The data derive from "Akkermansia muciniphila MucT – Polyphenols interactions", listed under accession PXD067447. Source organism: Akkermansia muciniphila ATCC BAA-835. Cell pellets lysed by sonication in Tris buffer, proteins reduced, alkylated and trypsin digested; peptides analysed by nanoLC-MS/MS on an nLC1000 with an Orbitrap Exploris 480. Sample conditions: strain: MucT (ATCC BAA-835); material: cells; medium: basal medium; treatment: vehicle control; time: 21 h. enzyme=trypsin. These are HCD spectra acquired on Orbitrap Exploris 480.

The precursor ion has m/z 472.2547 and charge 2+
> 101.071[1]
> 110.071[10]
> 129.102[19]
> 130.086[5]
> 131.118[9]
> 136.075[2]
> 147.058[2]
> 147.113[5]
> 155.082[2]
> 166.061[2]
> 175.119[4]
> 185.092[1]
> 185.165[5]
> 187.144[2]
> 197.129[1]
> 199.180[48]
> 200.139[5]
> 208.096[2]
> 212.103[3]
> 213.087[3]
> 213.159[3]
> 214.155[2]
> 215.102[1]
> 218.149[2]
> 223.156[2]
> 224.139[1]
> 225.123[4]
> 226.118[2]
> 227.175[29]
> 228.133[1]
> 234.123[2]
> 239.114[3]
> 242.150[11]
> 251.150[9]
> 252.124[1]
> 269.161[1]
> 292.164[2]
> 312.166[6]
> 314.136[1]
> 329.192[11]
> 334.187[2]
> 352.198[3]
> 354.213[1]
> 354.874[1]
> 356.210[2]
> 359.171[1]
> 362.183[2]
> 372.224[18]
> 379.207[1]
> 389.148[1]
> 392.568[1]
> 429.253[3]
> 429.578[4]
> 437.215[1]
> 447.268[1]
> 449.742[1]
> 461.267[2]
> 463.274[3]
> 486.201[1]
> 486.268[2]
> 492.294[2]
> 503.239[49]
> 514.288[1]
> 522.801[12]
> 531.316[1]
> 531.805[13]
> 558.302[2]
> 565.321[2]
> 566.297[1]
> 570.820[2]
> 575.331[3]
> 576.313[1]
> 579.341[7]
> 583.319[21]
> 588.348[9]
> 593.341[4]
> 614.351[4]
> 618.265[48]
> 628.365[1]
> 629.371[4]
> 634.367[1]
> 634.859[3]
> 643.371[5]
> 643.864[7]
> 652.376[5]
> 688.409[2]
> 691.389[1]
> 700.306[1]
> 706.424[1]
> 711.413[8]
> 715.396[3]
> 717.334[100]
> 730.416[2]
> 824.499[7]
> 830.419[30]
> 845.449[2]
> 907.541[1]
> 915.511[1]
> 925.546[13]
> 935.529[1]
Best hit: LLMEAGGPR
Confidence: very likely, 95%
Competing matches: none close
Error: -0.9 ppm | Intensity explained: 35% | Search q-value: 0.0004 | Organism: Akkermansia muciniphila | Order not fixed by the main ion series: M3-A5, G7-P8
Fragment ions:
| m/z | ion |
|---|---|
| 175.12 | y1 |
| 199.18 | a2 |
| 212.10 | int(GGP) |
| 227.18 | b2 |
| 312.17 | y3-NH3 |
| 329.19 | y3 |
| 359.17 | y7(2+) |
| 389.15 | int(MEAG) |
| 558.30 | b5 |
| 700.31 | y7-NH3 |
| 717.33 | y7 |
| 830.42 | y8 |
Looks chimeric with: LQLHTIKPNPGAK, charge 3, m/z 472.95; its peaks: y1 147.11, y2 218.15, b2 242.15, y4 372.22, y5 486.27, b4 492.29, y6 583.32, b5 593.34, b6 706.42, y7 711.41, y8 824.50, y9 925.55